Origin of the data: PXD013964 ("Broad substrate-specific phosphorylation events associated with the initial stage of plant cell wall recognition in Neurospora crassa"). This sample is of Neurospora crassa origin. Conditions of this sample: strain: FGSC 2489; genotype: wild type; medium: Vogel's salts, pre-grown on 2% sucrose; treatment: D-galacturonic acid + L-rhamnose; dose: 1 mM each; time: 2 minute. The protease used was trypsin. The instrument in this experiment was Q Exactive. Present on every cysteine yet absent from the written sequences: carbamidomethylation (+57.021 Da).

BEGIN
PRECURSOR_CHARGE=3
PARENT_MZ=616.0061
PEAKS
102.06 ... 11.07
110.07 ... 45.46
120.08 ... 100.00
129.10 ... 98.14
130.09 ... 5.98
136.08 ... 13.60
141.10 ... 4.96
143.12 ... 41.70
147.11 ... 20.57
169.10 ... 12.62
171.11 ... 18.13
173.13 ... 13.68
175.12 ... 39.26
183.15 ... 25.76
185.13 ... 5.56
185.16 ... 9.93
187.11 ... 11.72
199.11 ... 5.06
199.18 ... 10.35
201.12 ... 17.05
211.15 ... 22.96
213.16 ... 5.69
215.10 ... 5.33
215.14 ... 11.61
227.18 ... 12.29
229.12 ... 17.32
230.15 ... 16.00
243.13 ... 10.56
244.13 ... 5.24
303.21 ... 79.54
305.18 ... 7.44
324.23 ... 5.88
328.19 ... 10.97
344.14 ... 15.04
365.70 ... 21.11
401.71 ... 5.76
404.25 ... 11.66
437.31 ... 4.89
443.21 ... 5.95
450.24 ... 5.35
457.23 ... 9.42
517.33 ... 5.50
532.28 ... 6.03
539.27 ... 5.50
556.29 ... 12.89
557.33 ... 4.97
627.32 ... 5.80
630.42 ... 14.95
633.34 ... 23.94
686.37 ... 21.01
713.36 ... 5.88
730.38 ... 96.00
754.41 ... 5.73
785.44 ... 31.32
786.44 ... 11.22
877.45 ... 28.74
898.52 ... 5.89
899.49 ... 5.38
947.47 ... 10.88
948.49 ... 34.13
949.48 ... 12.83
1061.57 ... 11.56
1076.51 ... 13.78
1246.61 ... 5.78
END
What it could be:
1. TKIDVEVIAFPTNDKR, probability 99%
PTMs: none
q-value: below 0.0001
Taxon: Neurospora crassa
Annotation: imm(E) at 102.06; imm(F) at 120.08; internal-PT-CO at 171.11; y1 at 175.12; internal-IA at 185.13; internal-VI-CO at 185.16; internal-DV-CO at 187.11; internal-PT at 199.11; internal-ID-CO at 201.12; internal-VI at 213.16; internal-DV at 215.10; internal-ID at 229.12; b2 at 230.15; internal-DK at 244.13; y2 at 303.21; internal-IDV at 328.19; internal-DVE at 344.14; y6++ at 365.70; internal-DVEV at 443.21; internal-IDVE at 457.23; y4 at 532.28; b5 at 557.33; y5 at 633.34; b6 at 686.37; y6-NH3 at 713.36; y6 at 730.38; b7 at 785.44; y7 at 877.45; b8 at 898.52; y8 at 948.49; y9 at 1061.57